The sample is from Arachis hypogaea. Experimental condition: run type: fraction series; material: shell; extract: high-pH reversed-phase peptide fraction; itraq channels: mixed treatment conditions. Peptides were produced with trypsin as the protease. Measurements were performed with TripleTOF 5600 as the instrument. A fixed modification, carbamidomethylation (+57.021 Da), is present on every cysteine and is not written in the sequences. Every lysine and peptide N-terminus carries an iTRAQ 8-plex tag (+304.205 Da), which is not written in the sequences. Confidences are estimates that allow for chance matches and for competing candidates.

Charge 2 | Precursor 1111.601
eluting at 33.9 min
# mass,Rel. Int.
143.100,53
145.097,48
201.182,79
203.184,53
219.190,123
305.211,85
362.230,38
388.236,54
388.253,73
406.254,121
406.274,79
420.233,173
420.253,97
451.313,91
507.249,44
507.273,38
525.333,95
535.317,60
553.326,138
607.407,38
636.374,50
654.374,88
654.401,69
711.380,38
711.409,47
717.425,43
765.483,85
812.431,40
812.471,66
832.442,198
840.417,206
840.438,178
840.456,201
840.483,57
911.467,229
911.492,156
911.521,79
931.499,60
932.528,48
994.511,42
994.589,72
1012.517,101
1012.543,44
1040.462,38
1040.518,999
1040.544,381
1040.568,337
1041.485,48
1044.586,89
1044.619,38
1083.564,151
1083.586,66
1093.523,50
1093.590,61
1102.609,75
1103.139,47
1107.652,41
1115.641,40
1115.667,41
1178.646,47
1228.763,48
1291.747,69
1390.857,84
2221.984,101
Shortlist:
  DSPLDVIAINDTGGVK, 99%
Matched intensity: 17%
Bond coverage: 9 of 15
Precursor neutral mass: 2221.187 Da
Peak annotations: 305.211 [cleaved tag] | 420.233 [b1] | 451.313 [y1] | 507.273 [b2] | 607.407 [y3] | 765.483 [y5] | 832.442 [b5] | 931.499 [b6] | 1044.586 [b7] | 1102.609 [parent-H2O 2+] | 1107.652 [y8] | 1115.641 [b8] | 1178.646 [y9] | 1291.747 [y10]